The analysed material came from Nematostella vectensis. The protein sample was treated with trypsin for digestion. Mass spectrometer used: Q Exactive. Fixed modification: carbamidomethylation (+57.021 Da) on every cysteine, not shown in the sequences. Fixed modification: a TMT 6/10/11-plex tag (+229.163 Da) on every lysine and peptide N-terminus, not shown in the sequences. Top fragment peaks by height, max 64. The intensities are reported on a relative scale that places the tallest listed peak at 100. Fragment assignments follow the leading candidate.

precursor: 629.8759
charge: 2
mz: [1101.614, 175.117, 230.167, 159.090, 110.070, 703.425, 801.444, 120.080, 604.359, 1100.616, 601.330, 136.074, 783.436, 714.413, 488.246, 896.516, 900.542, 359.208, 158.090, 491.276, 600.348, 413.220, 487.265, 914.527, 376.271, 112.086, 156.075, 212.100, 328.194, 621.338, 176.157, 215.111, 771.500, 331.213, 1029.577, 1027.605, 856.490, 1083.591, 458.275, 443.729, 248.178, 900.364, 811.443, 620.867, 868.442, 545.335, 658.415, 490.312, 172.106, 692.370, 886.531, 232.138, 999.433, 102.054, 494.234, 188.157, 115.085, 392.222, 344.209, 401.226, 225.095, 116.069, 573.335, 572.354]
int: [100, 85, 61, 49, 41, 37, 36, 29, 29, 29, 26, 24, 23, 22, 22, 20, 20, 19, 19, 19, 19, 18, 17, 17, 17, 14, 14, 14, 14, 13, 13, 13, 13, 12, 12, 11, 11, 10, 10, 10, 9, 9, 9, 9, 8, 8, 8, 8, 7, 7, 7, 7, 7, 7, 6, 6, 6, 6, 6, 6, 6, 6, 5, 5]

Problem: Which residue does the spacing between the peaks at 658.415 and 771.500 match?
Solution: Observed 113.085, residue mass 113.084, matched to leucine or isoleucine (L/I).

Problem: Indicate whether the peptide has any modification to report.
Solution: None to report.

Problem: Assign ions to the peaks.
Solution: {"175.117": "y(1)", "232.138": "y(2)", "545.335": "y(5)", "658.415": "y(6)", "771.500": "y(7)", "900.542": "y(8)", "359.208": "b(1)", "488.246": "b(2)", "601.330": "b(3)", "714.413": "b(4)", "801.444": "b(5)", "914.527": "b(6)", "1027.605": "b(7)", "158.090": "y(1)-NH3", "215.111": "y(2)-NH3", "328.194": "y(3)-NH3", "783.436": "b(5)-H2O", "896.516": "b(6)-H2O", "331.213": "a(1)", "573.335": "a(3)", "886.531": "a(6)", "620.867": "precursor-H2O++", "102.054": "imm. E", "112.086": "imm. R-NH3", "230.167": "whole tag"}

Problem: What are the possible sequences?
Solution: EEIISLLGR
Confidence: almost certain